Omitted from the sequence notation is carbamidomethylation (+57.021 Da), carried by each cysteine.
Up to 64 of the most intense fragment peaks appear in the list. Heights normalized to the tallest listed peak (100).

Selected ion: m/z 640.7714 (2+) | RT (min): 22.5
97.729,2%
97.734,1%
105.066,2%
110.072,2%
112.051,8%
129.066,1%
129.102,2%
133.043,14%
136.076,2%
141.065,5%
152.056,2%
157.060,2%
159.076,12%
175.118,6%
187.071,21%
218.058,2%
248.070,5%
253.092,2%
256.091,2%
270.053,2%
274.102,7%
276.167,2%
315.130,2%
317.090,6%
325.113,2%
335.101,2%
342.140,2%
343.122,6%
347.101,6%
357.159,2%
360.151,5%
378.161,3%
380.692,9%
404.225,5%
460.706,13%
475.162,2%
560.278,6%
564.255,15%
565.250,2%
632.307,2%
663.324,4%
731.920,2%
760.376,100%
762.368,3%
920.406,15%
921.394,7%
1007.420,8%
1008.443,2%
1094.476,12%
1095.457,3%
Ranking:
* GESSCPVCQTR [very strong]
Modifications: only the fixed ones
Chemical formula: C48H81N17O20S2
Explained intensity: 74%
Bonds covered: 9 of 10
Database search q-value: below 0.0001
Protein match: E3 ubiquitin-protein ligase TRIM22 (TRIM22, Q8IYM9)
Organism: Homo sapiens
Precursor neutral mass: 1279.528 Da
Order taken from the database: G1-E2
Assignments: 760.376 (y6), 187.071 (b2), 564.255 (y4), 920.406 (y7), 133.043 (C(cam) immonium), 460.706 (y7(2+)), 1094.476 (y9), 159.076 (a2), 380.692 (y6(2+)), 274.102 (b3), 317.090 (internal-SSC-H2O), 175.118 (y1), 343.122 (b4-H2O), 248.070 (internal-SC), 404.225 (y3), 663.324 (y5), 256.091 (b3-H2O), 357.159 (internal-CPV), 335.101 (internal-SSC), 276.167 (y2)

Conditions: Origin (species): Homo sapiens. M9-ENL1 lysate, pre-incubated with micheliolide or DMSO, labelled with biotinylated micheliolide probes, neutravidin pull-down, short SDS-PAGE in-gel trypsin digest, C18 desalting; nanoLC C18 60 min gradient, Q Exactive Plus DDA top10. The sample: strain: M9-ENL1; material: cell lysate; extract: neutravidin pull-down with biotinylated micheliolide probe. The protease used was trypsin. Instrument: Q Exactive Plus, HCD.